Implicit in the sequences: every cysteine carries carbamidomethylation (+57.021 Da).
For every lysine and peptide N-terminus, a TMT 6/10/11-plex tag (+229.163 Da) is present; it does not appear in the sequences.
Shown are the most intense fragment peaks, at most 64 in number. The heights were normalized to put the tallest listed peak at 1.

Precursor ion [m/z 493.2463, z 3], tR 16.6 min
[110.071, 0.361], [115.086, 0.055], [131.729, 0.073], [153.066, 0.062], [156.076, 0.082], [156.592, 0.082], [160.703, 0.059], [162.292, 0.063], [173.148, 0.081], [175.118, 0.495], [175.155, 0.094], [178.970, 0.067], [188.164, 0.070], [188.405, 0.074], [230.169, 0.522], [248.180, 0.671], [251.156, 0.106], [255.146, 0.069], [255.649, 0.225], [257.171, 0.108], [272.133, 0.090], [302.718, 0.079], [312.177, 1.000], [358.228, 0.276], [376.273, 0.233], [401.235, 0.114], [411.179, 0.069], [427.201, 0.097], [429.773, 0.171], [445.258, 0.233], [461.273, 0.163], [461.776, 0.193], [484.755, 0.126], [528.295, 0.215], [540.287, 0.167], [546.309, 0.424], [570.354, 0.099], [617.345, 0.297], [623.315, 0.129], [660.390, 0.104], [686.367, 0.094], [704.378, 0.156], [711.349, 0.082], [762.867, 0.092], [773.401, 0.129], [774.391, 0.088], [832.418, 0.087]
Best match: QSTASSM[Oxidation]LDHR
Posterior probability: 99%
Chemical formula: C56[13C]4H101N18[15N]O22S
Matched intensity: 55%
Backbone bonds with an ion: 9 of 10
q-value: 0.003
Source protein: Amyloid-beta A4 precursor protein-binding family A member 2 (Apba2, P98084)
Protein's organism: Mus musculus
Precursor neutral mass: 1476.717 Da
Order not shown by the fragments: S6-M7
Labelled peaks: 110.071 immonium H, 156.592 y2 2+, 175.118 y1, 230.169 cleaved tag, 312.177 y2, 358.228 b1, 427.201 y3, 445.258 b2, 528.295 b3-H2O, 540.287 y4, 546.309 b3, 617.345 b4, 686.367 b5-H2O, 704.378 b5, 773.401 b6-H2O, 774.391 b6-NH3

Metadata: Species listed for the study: Homo sapiens and Mus musculus. Sample details: method: TMT isobaric labelling, high pH reversed-phase fractionation, nanoLC-MS/MS DDA; fraction: fraction 7. Cleavage enzyme: trypsin. The fragments were produced by HCD.